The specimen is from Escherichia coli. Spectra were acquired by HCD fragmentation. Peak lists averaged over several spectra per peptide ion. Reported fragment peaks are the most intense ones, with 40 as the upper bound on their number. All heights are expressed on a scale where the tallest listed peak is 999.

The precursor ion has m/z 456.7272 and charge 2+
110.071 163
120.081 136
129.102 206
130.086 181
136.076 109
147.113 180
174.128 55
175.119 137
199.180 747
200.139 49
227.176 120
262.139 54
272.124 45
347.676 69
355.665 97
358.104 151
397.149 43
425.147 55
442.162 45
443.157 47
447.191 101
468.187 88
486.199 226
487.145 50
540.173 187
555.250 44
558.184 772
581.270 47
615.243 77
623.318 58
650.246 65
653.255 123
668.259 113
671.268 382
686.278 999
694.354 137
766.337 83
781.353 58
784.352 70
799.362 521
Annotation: y1 +K = 147.113, y4 +AMD[+21.9819] = 486.199, y5 +E = 615.243, y6 +A = 686.278, y7 +I = 799.362, b2 +LI = 227.176, b7 = 766.337, y1-H2O = 129.102, y1-NH3 = 130.086, y3-H2O = 397.149, y4-H2O = 468.187, y7-H2O = 781.353, a2 = 199.180, int AEA = 272.124
Top hit: LIAEAMDK, carrying a sodium ion in place of a proton (+21.982 Da) at an undetermined site
Probability correct: 0.99
From protein: Chaperonin GroEL (groEL, P0A6F5) | Protein positions: 161-168 | Protein's organism: Escherichia coli